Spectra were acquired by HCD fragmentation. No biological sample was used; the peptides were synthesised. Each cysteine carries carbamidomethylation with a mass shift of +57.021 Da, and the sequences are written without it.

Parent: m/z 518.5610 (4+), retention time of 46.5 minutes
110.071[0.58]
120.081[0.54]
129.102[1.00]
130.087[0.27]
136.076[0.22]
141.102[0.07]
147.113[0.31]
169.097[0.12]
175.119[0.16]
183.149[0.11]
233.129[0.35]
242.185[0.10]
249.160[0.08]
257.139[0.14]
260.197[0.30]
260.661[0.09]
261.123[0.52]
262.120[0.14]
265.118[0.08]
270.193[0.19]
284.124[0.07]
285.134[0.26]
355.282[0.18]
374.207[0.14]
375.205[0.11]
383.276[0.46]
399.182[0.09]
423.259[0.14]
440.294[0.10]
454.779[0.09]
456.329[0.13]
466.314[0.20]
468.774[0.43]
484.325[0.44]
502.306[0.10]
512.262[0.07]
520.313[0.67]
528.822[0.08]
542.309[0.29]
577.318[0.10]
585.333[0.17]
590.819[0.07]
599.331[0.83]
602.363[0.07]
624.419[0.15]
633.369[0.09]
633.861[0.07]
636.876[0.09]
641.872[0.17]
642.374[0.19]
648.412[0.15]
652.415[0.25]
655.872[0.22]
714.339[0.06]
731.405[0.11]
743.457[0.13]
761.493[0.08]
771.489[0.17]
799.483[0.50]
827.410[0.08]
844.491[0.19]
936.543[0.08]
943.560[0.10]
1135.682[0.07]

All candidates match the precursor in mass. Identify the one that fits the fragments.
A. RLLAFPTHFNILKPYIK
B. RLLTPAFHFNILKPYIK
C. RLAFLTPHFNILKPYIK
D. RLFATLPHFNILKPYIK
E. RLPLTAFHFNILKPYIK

Answer: B

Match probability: 0.99
Identified fragments: 110.071 imm H; 120.081 imm F; 129.102 y_1-H2O; 130.087 y_1-NH3; 136.076 imm Y; 141.102 internal PA-CO; 147.113 y_1; 169.097 internal PA; 233.129 internal PY-CO; 242.185 y_2-H2O; 257.139 internal FH-CO; 260.197 y_2; 260.661 y_4++; 261.123 internal PY; 262.120 internal FN; 270.193 b_2; 285.134 internal FH; 355.282 a_3; 374.207 internal PYI; 375.205 internal FNI; 383.276 b_3; 423.259 y_3; 456.329 a_4; 466.314 b_4-H2O; 468.774 b_8++; 484.325 b_4; 502.306 y_4-H2O; 512.262 internal HFNI; 520.313 y_4; 542.309 b_9++; 590.819 b_10-NH3++; 599.331 b_10++; 624.419 a_6; 636.876 y_10++; 642.374 b_16+++; 648.412 y_5; 652.415 b_6; 655.872 b_11++; 714.339 internal PAFHFN; 761.493 y_6; 771.489 a_7; 799.483 b_7; 936.543 b_8; 1135.682 y_9